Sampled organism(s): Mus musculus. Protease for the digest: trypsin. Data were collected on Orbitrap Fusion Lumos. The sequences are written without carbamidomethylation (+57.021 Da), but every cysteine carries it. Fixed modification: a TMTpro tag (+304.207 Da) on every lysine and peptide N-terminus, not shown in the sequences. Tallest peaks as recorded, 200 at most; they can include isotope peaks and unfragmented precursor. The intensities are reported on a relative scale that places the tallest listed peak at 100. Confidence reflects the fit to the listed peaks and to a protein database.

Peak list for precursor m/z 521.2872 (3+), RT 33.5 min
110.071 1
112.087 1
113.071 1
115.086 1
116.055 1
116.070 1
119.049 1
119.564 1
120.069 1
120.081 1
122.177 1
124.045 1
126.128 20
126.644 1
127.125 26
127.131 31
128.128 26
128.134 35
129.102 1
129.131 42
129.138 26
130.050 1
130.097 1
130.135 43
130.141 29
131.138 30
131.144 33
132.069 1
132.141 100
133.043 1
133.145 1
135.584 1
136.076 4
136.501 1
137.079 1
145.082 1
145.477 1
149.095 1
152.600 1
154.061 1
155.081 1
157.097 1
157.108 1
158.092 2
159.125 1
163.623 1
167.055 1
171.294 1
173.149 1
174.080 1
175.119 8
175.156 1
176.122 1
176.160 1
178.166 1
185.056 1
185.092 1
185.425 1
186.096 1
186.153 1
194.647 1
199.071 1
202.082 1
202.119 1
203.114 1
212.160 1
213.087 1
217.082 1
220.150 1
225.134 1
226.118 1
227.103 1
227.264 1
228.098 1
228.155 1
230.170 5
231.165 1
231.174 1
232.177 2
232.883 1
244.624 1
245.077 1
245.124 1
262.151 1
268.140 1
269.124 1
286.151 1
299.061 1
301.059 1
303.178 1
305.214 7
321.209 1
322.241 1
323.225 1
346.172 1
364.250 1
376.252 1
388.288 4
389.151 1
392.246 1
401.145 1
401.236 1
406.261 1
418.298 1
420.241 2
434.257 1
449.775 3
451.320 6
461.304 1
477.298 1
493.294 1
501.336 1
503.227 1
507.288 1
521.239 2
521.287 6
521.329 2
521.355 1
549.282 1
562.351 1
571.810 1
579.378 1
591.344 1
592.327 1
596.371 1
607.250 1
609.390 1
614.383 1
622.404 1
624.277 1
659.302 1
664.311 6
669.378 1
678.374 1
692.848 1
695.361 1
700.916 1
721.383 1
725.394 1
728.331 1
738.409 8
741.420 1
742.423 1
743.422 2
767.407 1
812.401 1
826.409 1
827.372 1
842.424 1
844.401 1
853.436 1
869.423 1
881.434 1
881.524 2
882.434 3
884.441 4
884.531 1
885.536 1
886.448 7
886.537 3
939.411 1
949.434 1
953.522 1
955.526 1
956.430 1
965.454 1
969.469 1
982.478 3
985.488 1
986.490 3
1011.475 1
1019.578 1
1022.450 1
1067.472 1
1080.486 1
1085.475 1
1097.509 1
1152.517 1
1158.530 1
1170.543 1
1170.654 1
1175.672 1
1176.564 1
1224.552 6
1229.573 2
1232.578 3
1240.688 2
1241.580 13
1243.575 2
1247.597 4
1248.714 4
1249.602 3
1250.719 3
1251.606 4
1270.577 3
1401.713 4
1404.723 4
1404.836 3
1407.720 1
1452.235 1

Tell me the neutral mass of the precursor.
1560.840 Da, the result of (m/z minus 1.00728) times 3.

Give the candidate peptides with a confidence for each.
DEDYKQR (0.99)

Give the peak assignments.
112.087: imm. R-NH3
126.128: tag reporter
127.125: tag reporter
127.131: tag reporter
128.128: tag reporter
128.134: tag reporter
129.131: tag reporter
129.138: tag reporter
130.135: tag reporter
130.141: tag reporter
131.138: tag reporter
131.144: tag reporter
132.141: tag reporter
133.145: tag reporter
136.076: imm. Y
137.079: imm. Y isotope
157.108: y1-H2O
158.092: y1-NH3
175.119: y1
176.122: y1 isotope
286.151: y2-NH3
303.178: y2
305.214: cleaved tag
392.246: a1
420.241: b1
449.775: y4^2
507.288: y5^2
521.287: precursor^3
549.282: b2
571.810: y6^2
664.311: b3
827.372: b4
881.524: y4-NH3

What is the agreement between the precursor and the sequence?
The error is +0.3 ppm, given a calculated m/z of 521.2870.